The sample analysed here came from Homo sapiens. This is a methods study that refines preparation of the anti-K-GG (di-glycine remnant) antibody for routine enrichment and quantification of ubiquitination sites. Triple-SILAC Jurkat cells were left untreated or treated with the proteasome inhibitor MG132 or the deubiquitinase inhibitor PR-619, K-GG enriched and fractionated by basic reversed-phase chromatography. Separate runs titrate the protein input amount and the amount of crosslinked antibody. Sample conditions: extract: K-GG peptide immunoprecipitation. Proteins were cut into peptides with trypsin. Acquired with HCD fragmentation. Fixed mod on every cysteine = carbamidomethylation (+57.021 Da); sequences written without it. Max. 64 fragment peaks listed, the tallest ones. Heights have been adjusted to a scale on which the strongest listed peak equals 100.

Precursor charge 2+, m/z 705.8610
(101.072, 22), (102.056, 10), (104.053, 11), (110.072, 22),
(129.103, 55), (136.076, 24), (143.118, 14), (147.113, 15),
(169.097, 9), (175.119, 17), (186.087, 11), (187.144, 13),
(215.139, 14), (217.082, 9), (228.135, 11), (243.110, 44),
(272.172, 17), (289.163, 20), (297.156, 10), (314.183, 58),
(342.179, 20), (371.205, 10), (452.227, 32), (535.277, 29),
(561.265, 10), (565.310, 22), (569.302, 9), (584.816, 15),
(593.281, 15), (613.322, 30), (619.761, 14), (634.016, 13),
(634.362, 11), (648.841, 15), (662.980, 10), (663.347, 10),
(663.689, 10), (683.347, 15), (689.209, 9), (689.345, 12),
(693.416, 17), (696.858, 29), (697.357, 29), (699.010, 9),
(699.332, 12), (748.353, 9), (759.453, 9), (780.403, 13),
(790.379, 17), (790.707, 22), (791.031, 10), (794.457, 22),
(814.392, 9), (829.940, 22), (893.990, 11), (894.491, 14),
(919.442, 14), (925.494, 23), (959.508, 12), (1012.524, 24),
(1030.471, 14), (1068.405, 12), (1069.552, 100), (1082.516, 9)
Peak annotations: 175.119 = y1+ | 289.163 = y3+ | 452.227 = y4+ | 565.310 = y5+ | 794.457 = y7+ | 925.494 = y8+ | 1012.524 = y9+ | 1069.552 = y10+ | 535.277 = y10++ | 584.816 = y11++ | 613.322 = y12++ | 648.841 = y13++ | 186.087 = b3+ | 243.110 = b4+ | 342.179 = b5+ | 959.508 = b11+ | 314.183 = a5+ | 696.858 = prec-H2O++ | 697.357 = prec-NH3++ | 228.135 = AGV internal | 104.053 = imm(M) | 136.076 = imm(Y)
Possible identities:
- GGAGVGSMTKIYGGR [confident, 99%]
PTMs: none | Formula: C59H99N19O19S | Calculated monoisotopic mass: 1409.7085 Da | Precursor mass error: -0.8 ppm | Bond coverage: 11 of 14 | Observed mass: 1409.707 Da